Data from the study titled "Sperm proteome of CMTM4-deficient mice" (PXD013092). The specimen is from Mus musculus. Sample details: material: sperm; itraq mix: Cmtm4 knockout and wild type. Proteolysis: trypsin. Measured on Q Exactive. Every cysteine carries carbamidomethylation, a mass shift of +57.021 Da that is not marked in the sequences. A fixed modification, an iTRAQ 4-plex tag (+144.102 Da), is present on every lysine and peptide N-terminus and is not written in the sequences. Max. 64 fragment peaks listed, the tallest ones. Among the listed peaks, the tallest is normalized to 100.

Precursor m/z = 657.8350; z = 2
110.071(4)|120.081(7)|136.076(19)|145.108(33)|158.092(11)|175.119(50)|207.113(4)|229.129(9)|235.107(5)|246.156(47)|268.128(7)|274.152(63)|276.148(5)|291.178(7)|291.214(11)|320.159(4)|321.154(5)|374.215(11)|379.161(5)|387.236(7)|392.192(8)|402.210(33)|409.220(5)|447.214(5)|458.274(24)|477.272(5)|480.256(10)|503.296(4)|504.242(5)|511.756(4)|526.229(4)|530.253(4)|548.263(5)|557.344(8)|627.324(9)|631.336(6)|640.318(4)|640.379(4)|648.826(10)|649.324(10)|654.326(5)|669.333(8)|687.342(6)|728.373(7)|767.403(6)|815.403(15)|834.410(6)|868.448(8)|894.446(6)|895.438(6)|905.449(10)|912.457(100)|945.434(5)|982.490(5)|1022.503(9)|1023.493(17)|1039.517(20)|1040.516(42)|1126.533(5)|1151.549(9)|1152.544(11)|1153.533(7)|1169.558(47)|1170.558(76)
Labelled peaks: 175.119 -> y1 | 654.326 -> y5 | 767.403 -> y6 | 868.448 -> y7 | 982.490 -> y8 | 1039.517 -> y9 | 276.148 -> b1 | 447.214 -> b3 | 548.263 -> b4 | 158.092 -> y1-NH3 | 321.154 -> y2-NH3 | 1022.503 -> y9-NH3 | 511.756 -> y9-NH3++ | 530.253 -> b4-H2O | 648.826 -> precursor-H2O++ | 649.324 -> precursor-NH3++ | 136.076 -> imm. Y | 145.108 -> cleaved tag
Peptide matches:
- MGNTLTSQYR (confidence 95%)
Chemical formula: C52[13C]3H91N16[15N]O18S
Theoretical neutral mass: 1313.6520 Da
Error: +2.6 ppm
Protein match: Embigin (Emb, P21995)
Protein positions: 122-131
Species: Mus musculus
Neutral mass: 1313.655 Da
Probable co-eluting peptide: EQPSTFAYAR [z=2] - 246.156 -> y2 | 402.210 -> b2 | 409.220 -> y3 | 480.256 -> y4 | 627.324 -> y5 | 687.342 -> b5 | 728.373 -> y6 | 815.403 -> y7 | 834.410 -> b6 | 905.449 -> b7 | 912.457 -> y8 | 1040.516 -> y9